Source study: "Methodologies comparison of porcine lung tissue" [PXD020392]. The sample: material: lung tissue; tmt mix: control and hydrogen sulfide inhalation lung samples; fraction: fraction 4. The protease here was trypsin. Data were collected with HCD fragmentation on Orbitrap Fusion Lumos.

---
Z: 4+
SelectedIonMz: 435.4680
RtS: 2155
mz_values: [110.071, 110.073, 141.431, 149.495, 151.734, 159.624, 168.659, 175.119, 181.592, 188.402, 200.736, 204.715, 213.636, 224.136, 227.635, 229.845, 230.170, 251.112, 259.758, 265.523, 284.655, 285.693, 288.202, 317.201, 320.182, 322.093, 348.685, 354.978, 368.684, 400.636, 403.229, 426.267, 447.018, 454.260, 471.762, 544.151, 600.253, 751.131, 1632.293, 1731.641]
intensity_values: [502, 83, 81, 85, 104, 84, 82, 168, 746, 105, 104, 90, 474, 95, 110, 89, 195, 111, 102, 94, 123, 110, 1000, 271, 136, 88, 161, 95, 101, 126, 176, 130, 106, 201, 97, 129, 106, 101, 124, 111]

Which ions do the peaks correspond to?
110.071 -> immonium H | 175.119 -> y1 | 227.635 -> b2++ | 230.170 -> whole tag | 284.655 -> b3++ | 288.202 -> y2 | 317.201 -> b1 | 320.182 -> y5++ | 348.685 -> b4++ | 403.229 -> y3 | 426.267 -> a2 | 454.260 -> b2

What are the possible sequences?
1) [TMT6plex]-SHNQM[Oxidation]QEHVDLR	99%

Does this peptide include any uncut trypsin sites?
Count: 0.

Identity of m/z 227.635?
At m/z 227.635: b2++, corresponding to the first 2 residues (SH), charge 2+.

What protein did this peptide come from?
Collagen alpha-1(VI) chain (A0A480QX91), residues 788 to 799; the same sequence is also encoded elsewhere (other genes: 6).

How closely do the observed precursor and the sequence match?
Using the theoretical m/z of 435.4678, one obtains an error of +0.5 ppm.